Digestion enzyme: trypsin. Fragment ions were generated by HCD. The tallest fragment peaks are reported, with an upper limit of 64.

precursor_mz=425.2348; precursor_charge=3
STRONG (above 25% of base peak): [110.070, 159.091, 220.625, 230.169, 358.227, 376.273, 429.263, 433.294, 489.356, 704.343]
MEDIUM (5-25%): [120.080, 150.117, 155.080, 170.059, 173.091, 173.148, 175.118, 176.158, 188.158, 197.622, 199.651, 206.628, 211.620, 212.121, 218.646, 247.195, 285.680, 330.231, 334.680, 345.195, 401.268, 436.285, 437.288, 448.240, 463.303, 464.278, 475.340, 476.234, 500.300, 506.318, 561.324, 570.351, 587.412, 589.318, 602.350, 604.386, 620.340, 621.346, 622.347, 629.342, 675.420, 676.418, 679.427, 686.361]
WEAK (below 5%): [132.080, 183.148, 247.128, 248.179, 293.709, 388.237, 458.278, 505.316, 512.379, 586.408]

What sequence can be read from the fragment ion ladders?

Taking the precursor at m/z 425.2348 with its charge of 3+, we get a neutral mass of 1272.683 Da.

Take water plus a proton (19.018) as the start and read the y series from the C-terminus:
y1 376.273: +357.255 = K(+229.16)
y2 433.294: +57.021 = G
y3 570.351: +137.057 = H
Going from the last y ion to the whole peptide (MH+): 703.34 = an unresolved gap

The b series is read from the N-terminus and starts from a proton (1.007):
b1 345.195: +344.188 = D with the terminal +229.16
b2 476.234: +131.039 = M
b3 589.318: +113.084 = L/I
b4 704.343: +115.025 = D
Remaining mass between the last b ion and MH+ - H2O: 551.34 = an unresolved gap

So the match is (tmt)-DMLDHGK(tmt), and its mass works out to 1272.690 Da. Telling L from I takes more than these masses.

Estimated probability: 98%
What each peak is: 110.070 Imm-H | 230.169 cleaved tag | 285.680 y3++ | 334.680 y4-NH3++ | 345.195 b1 | 376.273 y1 | 433.294 y2 | 448.240 a2 | 476.234 b2 | 561.324 a3 | 570.351 y3 | 589.318 b3 | 704.343 b4